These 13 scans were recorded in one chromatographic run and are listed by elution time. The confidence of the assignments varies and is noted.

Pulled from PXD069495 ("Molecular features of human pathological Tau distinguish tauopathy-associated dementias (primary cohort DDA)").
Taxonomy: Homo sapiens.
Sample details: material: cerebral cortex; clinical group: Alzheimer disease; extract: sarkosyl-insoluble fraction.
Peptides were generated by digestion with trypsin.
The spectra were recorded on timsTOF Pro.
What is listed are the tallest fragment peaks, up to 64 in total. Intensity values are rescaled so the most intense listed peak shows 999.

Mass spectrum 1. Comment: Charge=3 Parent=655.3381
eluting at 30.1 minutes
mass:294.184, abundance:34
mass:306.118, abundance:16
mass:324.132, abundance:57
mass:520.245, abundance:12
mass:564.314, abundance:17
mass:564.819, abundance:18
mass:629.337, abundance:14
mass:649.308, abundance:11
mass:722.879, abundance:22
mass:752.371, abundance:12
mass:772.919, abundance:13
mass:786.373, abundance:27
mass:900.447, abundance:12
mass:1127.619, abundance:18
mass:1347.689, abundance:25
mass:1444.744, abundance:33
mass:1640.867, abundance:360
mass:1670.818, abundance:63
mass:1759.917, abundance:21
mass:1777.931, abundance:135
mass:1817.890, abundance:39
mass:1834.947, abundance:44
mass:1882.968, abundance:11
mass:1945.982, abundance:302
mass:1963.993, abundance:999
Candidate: EGHPVTSEPSRPEPAVFK
ID confidence: good
Not ruled out: -
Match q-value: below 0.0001
Neutral mass: 1962.992 Da
Residues whose order the peaks leave open: P4-V5, T6-E8, P9-A15
Identified fragments:
y2: 294.184
y10: 1127.619
y10++: 564.314
y13: 1444.744
y13++: 722.879
y15: 1640.867
y16: 1777.931
y17: 1834.947
b3: 324.132
b5: 520.245
b15++: 786.373
b16: 1670.818
b17: 1817.890
y16-H2O: 1759.917
b3-H2O: 306.118
b17-H2O++: 900.447
p: 1963.993
y10++ 13C: 564.819

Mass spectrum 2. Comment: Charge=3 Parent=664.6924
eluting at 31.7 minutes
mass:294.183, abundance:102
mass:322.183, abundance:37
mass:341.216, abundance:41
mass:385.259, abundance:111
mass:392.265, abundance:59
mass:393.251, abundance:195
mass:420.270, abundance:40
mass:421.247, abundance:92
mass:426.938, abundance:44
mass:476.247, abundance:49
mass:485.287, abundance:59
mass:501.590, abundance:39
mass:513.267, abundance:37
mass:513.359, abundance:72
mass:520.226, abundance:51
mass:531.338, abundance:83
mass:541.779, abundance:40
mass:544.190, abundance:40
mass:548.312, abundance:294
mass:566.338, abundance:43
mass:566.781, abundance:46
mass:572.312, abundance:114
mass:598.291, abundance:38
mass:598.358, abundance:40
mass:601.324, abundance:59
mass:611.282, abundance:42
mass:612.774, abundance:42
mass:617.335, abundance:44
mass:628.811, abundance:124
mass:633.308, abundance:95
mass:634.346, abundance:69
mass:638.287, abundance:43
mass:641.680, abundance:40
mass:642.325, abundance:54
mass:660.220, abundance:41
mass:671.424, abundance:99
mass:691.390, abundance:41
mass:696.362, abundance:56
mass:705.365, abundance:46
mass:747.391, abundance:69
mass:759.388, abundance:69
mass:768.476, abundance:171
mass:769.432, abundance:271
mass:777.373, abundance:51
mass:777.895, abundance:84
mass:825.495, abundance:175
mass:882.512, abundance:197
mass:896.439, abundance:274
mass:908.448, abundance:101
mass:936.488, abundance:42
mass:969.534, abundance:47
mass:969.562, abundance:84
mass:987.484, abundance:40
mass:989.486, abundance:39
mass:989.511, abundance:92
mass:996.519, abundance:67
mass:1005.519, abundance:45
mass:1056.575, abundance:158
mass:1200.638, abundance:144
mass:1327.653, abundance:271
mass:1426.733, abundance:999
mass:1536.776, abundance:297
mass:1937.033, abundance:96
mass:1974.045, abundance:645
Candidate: QPLVQPEGSSSGGPGTKPLR
ID confidence: firm
Not ruled out: -
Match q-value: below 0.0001
Neutral mass: 1991.055 Da
Residues whose order the peaks leave open: Q1-V4, P6-E7, G15-T16, P18-R20
Identified fragments:
y3: 385.259
y4: 513.359
y6: 671.424
y7: 768.476
y8: 825.495
y9: 882.512
y10: 969.534
y10++: 485.287
y11: 1056.575
y12++: 572.312
y13: 1200.638
y15: 1426.733
y16++: 777.895
b5: 566.338
b9: 936.488
y15-NH3++: 705.365
y16-H2O: 1536.776
b4-NH3: 421.247
b5-H2O: 548.312
b10-H2O: 1005.519

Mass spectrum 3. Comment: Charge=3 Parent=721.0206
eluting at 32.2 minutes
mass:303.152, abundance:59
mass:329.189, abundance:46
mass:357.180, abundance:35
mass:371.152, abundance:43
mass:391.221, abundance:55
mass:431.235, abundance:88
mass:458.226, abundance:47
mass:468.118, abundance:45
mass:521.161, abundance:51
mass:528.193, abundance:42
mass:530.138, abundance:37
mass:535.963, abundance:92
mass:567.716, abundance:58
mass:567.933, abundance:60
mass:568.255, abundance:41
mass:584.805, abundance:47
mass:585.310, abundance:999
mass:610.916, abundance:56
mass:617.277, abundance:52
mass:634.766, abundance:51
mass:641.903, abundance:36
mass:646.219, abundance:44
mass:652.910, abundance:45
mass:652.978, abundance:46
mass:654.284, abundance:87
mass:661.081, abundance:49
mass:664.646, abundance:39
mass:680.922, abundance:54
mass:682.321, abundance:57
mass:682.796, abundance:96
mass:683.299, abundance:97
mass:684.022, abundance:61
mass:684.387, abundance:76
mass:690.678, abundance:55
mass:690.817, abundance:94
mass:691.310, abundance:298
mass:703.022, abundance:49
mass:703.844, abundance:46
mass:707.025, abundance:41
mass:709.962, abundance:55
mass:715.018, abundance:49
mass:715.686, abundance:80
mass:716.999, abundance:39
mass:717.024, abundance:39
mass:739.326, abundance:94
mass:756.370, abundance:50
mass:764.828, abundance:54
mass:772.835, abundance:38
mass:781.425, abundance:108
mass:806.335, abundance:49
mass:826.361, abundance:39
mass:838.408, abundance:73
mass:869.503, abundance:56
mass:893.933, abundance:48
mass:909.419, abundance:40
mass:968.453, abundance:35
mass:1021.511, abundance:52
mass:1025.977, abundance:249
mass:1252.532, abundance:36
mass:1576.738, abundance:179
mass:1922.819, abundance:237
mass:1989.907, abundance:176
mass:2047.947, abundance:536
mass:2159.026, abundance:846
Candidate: IGGEEGGRPPEADDPVPGGQAR
ID confidence: good
Not ruled out: -
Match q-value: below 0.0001
Neutral mass: 2160.040 Da
Residues whose order the peaks leave open: G2-E4, G6-R8, P9-D14, P17-G18, G19-R22
Identified fragments:
y4: 431.235
y6: 585.310
y7: 684.387
y8: 781.425
y8++: 391.221
y17++: 838.408
y21: 2047.947
b4: 357.180
b8: 756.370
b14++: 690.817
b15++: 739.326
b16: 1576.738
y18-H2O++: 893.933
p-H2O+++: 715.018
int. PEADD: 528.193

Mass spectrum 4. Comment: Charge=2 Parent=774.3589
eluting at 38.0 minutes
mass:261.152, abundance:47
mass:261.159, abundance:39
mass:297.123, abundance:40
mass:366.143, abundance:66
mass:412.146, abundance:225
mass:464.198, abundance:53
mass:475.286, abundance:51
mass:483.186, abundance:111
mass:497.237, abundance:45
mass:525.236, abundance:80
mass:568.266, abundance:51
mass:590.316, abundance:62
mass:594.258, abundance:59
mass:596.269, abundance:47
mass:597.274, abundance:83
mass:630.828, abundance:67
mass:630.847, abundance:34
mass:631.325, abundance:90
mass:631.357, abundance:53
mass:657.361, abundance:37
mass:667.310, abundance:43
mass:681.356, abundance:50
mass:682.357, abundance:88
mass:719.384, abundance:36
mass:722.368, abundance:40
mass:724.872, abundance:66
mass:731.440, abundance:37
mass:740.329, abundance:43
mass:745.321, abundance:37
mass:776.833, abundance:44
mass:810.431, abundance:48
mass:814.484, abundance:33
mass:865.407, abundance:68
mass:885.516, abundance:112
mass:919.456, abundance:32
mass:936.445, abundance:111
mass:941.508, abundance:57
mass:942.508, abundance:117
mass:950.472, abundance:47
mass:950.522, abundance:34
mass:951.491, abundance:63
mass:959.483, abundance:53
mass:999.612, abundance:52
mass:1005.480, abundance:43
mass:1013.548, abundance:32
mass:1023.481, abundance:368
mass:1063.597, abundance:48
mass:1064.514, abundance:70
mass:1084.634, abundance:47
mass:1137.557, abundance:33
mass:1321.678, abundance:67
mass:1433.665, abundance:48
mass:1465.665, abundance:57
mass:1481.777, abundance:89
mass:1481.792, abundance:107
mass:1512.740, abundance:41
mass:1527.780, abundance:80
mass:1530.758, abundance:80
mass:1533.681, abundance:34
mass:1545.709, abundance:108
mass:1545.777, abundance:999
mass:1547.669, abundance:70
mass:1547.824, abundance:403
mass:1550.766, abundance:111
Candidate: [Gln->pyro-Glu]-QNADISAM[Oxidation]QDTINK
ID confidence: firm
Not ruled out: -
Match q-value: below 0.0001
Neutral mass: 1546.703 Da
Residues whose order the peaks leave open: Q1-A3, M8-Q9, T11-I12, N13-K14
Identified fragments:
y2: 261.159
y4: 475.286
y5: 590.316
y7: 865.407
y8: 936.445
y9: 1023.481
b3: 297.123
b4: 412.146
b5: 525.236
y9-CH4SO: 959.483
y9-H2O: 1005.480
b6-H2O: 594.258
a5: 497.237

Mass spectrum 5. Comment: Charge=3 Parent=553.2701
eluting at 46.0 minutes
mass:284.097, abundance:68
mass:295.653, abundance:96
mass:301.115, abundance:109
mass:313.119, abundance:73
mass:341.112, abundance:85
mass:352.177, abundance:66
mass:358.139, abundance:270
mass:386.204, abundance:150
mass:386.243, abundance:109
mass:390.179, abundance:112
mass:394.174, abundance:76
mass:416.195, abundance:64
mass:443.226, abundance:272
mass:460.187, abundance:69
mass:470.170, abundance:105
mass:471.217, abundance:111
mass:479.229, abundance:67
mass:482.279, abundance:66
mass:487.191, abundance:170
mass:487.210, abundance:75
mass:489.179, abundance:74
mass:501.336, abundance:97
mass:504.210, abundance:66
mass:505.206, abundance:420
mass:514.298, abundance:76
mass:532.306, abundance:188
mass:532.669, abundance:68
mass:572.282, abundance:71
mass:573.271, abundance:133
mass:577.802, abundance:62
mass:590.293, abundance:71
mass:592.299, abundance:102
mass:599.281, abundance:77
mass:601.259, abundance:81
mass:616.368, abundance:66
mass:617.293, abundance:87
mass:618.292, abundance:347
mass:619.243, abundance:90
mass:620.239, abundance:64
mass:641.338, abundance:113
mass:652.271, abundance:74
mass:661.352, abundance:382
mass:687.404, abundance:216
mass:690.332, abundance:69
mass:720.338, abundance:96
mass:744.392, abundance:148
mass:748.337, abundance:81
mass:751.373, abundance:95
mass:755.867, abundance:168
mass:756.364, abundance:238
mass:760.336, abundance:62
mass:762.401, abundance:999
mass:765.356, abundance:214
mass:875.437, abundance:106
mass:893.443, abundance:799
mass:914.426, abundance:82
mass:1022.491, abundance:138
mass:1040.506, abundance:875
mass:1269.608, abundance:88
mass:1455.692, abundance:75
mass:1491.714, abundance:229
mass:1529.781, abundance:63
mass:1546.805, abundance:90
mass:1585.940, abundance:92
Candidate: FGGQDIFMTEEQKK
ID confidence: firm
Not ruled out: -
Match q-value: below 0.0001
Neutral mass: 1656.788 Da
Residues whose order the peaks leave open: G2-Q4, E11-K14
Identified fragments:
y4: 532.306
y5: 661.352
y6: 762.401
y7: 893.443
y8: 1040.506
y13++: 755.867
b4: 390.179
b5: 505.206
b6: 618.292
b7: 765.356
y3-NH3: 386.243
y4-H2O: 514.298
y6-H2O: 744.392
y7-H2O: 875.437
y8-H2O: 1022.491
y11-NH3++: 690.332
b5-H2O: 487.191
b6-NH3: 601.259
b7-NH3: 748.337
a6: 590.293
int. GQD: 301.115
int. GGQD: 358.139
int. EQK: 386.204
y13++ 13C: 756.364

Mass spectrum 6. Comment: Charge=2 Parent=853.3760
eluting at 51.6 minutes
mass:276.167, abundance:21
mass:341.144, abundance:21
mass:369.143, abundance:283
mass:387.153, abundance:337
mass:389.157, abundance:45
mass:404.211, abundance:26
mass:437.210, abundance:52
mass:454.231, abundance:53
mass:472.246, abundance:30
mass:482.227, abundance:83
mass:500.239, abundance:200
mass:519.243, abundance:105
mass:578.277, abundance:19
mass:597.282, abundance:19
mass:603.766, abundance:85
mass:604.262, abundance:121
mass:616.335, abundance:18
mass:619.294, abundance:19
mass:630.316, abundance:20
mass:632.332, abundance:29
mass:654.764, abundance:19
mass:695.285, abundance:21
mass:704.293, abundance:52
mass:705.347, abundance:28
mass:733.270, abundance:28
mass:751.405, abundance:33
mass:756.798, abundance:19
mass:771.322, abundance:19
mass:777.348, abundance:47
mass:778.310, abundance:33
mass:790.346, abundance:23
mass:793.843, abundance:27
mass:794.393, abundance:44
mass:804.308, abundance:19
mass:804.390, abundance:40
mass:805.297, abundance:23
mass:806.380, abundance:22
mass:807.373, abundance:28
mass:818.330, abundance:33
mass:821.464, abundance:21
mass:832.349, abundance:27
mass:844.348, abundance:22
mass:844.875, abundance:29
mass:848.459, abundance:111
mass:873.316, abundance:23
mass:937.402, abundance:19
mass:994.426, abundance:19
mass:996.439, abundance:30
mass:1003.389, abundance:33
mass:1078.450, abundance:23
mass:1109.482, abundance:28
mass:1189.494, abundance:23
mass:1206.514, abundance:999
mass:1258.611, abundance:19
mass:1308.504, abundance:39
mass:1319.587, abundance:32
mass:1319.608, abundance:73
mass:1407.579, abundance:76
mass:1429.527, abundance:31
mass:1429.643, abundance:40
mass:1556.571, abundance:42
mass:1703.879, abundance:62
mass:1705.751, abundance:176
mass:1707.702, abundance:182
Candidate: EEQIPDGMC[Propionamide]IDAEGK
ID confidence: firm
Not ruled out: -
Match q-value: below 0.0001
Neutral mass: 1704.737 Da
Residues whose order the peaks leave open: E1-Q3, A12-K15
Identified fragments:
y4: 404.211
y5: 519.243
y6: 632.332
y7: 806.380
y8: 937.402
y9: 994.426
y10: 1109.482
y11: 1206.514
y11++: 603.766
y12: 1319.587
b3: 387.153
b4: 500.239
b5: 597.282
y11-NH3: 1189.494
y13-H2O: 1429.643
b3-H2O: 369.143
b4-H2O: 482.227
b6-NH3: 695.285
a4: 472.246
p-NH3++: 844.875
p: 1705.751
int. QIPD: 454.231

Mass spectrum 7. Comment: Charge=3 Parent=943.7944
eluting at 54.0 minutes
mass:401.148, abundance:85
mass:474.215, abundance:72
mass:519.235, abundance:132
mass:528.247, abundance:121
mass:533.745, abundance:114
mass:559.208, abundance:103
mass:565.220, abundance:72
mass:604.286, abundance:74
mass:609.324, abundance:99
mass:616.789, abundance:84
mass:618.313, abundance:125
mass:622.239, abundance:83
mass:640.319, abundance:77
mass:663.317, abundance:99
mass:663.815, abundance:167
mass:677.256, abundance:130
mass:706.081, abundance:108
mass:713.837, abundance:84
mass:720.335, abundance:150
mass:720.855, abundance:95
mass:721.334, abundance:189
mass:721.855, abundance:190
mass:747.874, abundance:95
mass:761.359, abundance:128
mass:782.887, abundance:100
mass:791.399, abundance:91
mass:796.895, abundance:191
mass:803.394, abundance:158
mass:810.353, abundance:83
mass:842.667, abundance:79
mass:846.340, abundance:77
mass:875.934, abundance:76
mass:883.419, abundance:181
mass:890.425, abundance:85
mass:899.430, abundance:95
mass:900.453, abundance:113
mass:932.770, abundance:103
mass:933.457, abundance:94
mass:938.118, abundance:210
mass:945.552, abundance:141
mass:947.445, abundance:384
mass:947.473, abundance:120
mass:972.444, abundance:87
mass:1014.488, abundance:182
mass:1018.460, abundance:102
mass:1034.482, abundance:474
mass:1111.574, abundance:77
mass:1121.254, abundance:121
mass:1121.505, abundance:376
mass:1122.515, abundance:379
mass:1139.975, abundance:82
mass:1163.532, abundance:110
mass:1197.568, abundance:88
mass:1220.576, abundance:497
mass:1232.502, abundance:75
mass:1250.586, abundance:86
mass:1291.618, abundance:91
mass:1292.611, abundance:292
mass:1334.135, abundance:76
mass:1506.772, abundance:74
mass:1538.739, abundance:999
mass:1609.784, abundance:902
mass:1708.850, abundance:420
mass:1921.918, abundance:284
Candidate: LFATNHPEC[Propionamide]LQNVAVSSGSGQNDLEK
ID confidence: good
Not ruled out: -
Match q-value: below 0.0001
Neutral mass: 2828.361 Da
Residues whose order the peaks leave open: L1-L10, G20-Q21, D23-K26
Identified fragments:
y5: 618.313
y7: 803.394
y8: 890.425
y9: 947.445
y10: 1034.482
y11: 1121.505
y12: 1220.576
y13: 1291.618
b10: 1197.568
b11++: 663.317
b12++: 720.335
b13: 1538.739
b14: 1609.784
b15: 1708.850
b22++: 1163.532
b9-H2O++: 533.745
b13-NH3++: 761.359
b14-NH3++: 796.895
b17-NH3++: 933.457
b18-H2O: 1921.918
p-NH3+++: 938.118
int. PEC[Propionamide]: 401.148
y11 13C: 1122.515

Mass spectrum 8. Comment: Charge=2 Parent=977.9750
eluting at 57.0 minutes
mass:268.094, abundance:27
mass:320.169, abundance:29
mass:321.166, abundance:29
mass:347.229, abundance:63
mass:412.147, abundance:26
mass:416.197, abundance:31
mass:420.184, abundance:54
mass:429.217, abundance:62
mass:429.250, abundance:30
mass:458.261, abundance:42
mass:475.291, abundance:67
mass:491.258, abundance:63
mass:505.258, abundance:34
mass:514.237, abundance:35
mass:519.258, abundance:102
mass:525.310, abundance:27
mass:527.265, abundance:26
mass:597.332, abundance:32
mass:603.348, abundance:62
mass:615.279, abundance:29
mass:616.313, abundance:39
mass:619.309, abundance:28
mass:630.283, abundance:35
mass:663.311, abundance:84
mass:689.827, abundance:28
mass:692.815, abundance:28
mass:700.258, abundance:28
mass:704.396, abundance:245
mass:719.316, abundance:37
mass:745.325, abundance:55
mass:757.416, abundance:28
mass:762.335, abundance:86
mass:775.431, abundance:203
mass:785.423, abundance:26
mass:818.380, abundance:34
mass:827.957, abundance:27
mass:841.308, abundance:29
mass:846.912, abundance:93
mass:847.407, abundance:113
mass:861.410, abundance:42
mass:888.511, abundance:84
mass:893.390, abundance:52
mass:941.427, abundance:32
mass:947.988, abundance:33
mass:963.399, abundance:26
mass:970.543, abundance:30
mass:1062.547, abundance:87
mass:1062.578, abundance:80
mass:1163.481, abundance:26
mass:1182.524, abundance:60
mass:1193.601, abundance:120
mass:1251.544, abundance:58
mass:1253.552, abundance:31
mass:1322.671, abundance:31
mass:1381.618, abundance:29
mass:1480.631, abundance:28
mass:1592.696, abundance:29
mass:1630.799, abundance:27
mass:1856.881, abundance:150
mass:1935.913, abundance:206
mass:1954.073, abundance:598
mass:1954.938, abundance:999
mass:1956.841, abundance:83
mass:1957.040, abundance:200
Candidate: VYGAQNEMC[Propionamide]LATQQLSK
ID confidence: firm
Not ruled out: -
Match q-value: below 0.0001
Neutral mass: 1953.935 Da
Residues whose order the peaks leave open: V1-Y2, A4-Q5, L15-K17
Identified fragments:
y3: 347.229
y4: 475.291
y5: 603.348
y6: 704.396
y7: 775.431
y8: 888.511
y9: 1062.547
y10: 1193.601
y11: 1322.671
y14++: 818.380
y15++: 846.912
b5: 519.258
b7: 762.335
b8: 893.390
b11: 1251.544
b13: 1480.631
y4-NH3: 458.261
y7-H2O: 757.416
b6-H2O: 615.279
b7-NH3: 745.325
b10-NH3: 1163.481
a5: 491.258
p: 1954.938
y15++ 13C: 847.407

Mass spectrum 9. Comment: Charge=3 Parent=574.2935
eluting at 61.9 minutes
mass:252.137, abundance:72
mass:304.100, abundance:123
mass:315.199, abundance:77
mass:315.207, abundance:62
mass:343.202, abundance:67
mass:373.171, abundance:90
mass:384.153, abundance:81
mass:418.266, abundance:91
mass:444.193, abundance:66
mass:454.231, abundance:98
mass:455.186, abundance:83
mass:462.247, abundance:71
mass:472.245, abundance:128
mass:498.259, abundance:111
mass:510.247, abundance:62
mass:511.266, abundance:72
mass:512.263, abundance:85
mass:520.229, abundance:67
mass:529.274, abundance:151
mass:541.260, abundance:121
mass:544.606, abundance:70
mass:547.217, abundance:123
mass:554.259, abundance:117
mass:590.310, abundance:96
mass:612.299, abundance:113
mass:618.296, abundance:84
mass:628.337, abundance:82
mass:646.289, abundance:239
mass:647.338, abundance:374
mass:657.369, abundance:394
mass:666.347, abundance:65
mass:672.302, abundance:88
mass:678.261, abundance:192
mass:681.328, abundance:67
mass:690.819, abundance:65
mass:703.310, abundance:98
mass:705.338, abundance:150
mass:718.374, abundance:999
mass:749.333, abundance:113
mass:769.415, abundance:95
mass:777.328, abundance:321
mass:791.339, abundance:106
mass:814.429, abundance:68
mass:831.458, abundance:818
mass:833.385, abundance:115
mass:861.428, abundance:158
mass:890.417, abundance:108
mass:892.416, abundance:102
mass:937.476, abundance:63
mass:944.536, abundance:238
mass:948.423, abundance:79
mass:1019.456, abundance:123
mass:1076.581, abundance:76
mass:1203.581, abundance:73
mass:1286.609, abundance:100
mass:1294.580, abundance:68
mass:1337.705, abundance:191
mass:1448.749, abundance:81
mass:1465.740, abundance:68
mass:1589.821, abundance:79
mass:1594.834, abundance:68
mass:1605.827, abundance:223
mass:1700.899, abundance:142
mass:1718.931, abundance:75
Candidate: VSGVEC[Propionamide]MIIANDATVK
ID confidence: firm
Not ruled out: -
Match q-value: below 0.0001
Neutral mass: 1719.859 Da
Residues whose order the peaks leave open: V1-S2, G3-V4, N11-D12, A13-K16
Identified fragments:
y4: 418.266
y6: 647.338
y7: 718.374
y8: 831.458
y9: 944.536
y14+++: 512.263
b4: 343.202
b5: 472.245
b6: 646.289
b7: 777.328
b8: 890.417
y8-NH3: 814.429
y12-NH3++: 681.328
b5-H2O: 454.231
a6: 618.296
a7: 749.333
int. EC[Propionamide]: 304.100
int. SGVE: 373.171

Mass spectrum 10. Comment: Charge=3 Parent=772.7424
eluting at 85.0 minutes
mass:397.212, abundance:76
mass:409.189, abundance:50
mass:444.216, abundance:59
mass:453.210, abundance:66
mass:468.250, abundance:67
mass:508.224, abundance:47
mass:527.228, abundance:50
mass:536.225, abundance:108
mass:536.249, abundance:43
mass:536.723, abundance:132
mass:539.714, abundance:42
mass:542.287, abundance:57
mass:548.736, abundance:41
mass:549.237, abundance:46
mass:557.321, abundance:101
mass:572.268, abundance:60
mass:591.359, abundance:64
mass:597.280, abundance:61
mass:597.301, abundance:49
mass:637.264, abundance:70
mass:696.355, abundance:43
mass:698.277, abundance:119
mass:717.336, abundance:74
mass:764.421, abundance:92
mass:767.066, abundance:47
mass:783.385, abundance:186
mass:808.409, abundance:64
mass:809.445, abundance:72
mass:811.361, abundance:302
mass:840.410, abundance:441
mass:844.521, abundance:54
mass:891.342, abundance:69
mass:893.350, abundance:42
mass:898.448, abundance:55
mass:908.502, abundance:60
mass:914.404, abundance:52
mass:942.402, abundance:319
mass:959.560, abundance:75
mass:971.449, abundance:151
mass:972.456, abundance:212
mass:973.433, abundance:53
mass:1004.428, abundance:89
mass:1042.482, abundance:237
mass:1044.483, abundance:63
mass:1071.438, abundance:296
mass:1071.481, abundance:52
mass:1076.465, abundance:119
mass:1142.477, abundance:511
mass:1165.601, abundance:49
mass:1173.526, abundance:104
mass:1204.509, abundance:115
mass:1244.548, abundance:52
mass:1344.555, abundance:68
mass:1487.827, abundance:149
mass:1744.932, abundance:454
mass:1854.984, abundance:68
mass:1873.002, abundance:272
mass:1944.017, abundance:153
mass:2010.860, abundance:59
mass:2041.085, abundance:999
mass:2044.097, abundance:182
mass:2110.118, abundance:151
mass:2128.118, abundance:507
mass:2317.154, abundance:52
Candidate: TSSPAQGAEASVSALRPDLGFVR
ID confidence: good
Not ruled out: -
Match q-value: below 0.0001
Neutral mass: 2315.205 Da
Residues whose order the peaks leave open: T1-S2, G7-E9, A10-S13, A14-L15, R16-D18, L19-R23
Identified fragments:
y5: 591.359
y8: 959.560
y14: 1487.827
y17: 1744.932
y18: 1873.002
y19: 1944.017
y20: 2041.085
y21: 2128.118
b5: 444.216
b6: 572.268
b13: 1173.526
y18-H2O: 1854.984
y21-H2O: 2110.118
b9-H2O: 811.361
p-NH3+++: 767.066

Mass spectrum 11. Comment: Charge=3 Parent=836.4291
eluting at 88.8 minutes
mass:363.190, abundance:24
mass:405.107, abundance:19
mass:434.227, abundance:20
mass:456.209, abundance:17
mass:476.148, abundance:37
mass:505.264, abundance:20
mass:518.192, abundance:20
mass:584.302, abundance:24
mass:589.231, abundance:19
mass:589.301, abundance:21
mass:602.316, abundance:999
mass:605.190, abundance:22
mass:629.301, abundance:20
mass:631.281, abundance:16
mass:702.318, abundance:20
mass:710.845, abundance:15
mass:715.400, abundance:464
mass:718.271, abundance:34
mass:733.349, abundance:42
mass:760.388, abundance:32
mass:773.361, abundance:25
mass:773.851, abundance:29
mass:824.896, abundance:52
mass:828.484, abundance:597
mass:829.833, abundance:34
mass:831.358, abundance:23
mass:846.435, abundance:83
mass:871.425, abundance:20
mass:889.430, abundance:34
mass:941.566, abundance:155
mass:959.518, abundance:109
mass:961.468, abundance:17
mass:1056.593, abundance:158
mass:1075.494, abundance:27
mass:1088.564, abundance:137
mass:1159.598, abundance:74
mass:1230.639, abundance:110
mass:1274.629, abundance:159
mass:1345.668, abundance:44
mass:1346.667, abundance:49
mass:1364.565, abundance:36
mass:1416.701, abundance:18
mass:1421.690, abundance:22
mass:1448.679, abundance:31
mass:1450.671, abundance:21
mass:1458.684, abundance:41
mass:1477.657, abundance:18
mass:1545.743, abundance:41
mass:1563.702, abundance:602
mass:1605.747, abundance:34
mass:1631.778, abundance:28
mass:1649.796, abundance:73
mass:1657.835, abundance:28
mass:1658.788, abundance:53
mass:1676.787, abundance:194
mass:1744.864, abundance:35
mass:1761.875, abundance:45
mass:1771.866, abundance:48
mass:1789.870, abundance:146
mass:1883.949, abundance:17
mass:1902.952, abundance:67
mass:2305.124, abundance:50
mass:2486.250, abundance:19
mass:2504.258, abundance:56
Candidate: SPLM[Oxidation]C[Propionamide]VLKEAWTELGLGM[Oxidation]AQAR
ID confidence: tentative
Not ruled out: -
Neutral mass: 2506.265 Da
Identified fragments:
b8: 959.518
b9: 1088.564
b10: 1159.598
b11: 1345.668
y20-H2O: 2305.124
b11 13C: 1346.667

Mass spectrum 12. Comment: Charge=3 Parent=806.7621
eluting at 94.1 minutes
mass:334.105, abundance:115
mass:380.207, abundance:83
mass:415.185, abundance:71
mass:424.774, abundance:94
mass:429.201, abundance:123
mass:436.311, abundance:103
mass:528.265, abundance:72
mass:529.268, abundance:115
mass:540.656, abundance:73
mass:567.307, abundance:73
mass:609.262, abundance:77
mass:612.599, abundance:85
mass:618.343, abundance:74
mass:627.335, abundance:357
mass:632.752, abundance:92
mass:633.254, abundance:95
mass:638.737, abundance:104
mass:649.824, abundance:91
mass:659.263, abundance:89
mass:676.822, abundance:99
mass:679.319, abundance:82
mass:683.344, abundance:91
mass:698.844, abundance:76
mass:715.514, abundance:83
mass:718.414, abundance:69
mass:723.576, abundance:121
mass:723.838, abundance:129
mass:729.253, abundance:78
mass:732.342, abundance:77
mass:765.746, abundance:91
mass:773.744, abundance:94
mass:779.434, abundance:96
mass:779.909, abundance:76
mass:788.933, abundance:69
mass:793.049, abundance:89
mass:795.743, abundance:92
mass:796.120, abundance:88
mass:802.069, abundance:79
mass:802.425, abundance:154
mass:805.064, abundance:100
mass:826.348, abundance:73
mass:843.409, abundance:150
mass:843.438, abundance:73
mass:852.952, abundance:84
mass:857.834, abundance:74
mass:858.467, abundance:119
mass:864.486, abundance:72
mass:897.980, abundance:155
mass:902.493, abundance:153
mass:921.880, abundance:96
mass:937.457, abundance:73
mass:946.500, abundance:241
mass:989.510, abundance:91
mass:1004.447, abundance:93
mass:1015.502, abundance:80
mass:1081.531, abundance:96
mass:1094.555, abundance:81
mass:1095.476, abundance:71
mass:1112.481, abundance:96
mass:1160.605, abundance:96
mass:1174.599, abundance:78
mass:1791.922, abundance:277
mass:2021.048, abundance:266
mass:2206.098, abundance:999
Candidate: VLGEEVSFPLTGC[Propionamide]LGQVVEDKK
ID confidence: good
Not ruled out: -
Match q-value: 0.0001
Neutral mass: 2417.264 Da
Residues whose order the peaks leave open: V1-L2, G3-E5, F8-L14, G15-V17, V18-K22
Identified fragments:
y5: 618.343
y8: 902.493
y15++: 852.952
y16: 1791.922
y20: 2206.098
b5: 528.265
b6: 627.335
y20-H2O++: 1094.555
int. GEEV: 415.185

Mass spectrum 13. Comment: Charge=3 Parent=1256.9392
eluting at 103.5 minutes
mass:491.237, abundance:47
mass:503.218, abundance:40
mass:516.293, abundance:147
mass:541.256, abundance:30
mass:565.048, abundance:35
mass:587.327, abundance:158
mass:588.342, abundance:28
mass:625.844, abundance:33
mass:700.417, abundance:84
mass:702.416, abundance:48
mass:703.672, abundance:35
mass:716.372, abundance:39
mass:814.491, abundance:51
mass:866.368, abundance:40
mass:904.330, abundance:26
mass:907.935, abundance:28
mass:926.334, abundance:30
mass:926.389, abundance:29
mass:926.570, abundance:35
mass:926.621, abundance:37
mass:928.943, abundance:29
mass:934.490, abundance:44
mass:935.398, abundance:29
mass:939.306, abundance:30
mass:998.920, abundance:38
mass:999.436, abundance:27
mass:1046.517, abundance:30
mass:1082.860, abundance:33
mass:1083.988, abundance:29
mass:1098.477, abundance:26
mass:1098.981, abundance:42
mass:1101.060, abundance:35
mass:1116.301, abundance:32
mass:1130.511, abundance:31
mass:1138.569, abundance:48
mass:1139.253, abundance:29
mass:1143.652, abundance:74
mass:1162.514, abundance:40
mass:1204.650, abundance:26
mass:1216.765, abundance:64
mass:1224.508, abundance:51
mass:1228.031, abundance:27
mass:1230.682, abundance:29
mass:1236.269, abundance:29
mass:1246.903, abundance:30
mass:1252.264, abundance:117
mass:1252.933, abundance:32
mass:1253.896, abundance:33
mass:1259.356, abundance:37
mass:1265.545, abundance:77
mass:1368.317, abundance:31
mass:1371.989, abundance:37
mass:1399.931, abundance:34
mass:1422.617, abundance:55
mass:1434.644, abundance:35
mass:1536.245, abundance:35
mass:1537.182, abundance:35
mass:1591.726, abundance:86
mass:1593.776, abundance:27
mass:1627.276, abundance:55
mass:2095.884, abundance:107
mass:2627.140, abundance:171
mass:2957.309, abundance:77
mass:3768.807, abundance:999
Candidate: EIYC[Propionamide]HM[Oxidation]TC[Propionamide]ATDTNNIQVVFDAVTDIIIANNLR
ID confidence: tentative
Not ruled out: -
Neutral mass: 3767.796 Da
Identified fragments:
y4: 516.293
y5: 587.327
y6: 700.417
y8: 926.570
b16++: 998.920
b17: 2095.884
b22: 2627.140
b27++: 1591.726
b28++: 1627.276
b15-NH3++: 926.389
b19-H2O++: 1162.514
p: 3768.807